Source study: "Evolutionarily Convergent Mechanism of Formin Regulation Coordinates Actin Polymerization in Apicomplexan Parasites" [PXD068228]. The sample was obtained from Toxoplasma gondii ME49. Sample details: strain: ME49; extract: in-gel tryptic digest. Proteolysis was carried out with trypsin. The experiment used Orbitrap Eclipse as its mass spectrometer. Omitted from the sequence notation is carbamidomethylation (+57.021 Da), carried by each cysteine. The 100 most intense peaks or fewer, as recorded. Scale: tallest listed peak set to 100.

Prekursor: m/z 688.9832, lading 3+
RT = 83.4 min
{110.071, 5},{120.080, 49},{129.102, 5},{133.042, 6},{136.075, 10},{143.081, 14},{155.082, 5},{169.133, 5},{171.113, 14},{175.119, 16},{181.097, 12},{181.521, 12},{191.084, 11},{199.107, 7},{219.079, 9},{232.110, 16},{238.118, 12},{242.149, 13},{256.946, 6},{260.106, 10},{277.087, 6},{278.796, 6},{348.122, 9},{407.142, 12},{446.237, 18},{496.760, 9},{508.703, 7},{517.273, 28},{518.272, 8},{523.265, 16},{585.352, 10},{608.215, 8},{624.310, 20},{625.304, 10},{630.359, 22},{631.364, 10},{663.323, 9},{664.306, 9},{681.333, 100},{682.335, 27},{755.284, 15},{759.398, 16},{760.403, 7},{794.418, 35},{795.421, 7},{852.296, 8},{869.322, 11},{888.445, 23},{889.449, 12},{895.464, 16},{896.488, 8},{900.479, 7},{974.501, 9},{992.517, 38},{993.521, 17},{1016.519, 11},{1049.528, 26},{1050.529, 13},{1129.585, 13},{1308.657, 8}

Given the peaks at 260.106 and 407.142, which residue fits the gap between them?
With a residue mass of 147.035, methionine (M) with oxidation matches the gap of 147.036.

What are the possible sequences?
CVM(+15.99)SNFNFGPTLGTGSFGR
Estimated confidence: confident, 99%

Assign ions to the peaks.
175.119 is y1 +R; 523.265 is y5; 624.310 is y6 +T; 681.333 is y7 +G; 794.418 is y8 +L; 895.464 is y9 +T; 992.517 is y10 +P; 496.760 is y10 2+; 1049.528 is y11 +G; 260.106 is b2 +CV; 407.142 is b3 +M(+15.99); 608.215 is b5 +SN; 755.284 is b6 +F; 869.322 is b7 +N; 663.323 is y7-H2O; 664.306 is y7-NH3; 974.501 is y10-H2O; 852.296 is b7-NH3; 133.042 is a1; 232.110 is a2; 155.082 is GP internal; 171.113 is LG internal; 181.097 is PT-H2O internal; 199.107 is PT internal; 120.080 is immonium F; 682.335 is y7 isotope; 795.421 is y8 isotope; 993.521 is y10 isotope; 1050.529 is y11 isotope

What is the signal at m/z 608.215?
The m/z 608.215 peak is b5, meaning the first 5 residues (CVMSN), charge 1+.

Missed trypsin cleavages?
There are none.

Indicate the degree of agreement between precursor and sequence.
Calculated m/z: 688.9804; error: +4.1 ppm.

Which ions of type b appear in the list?
b2, b3, b5, b6 and b7.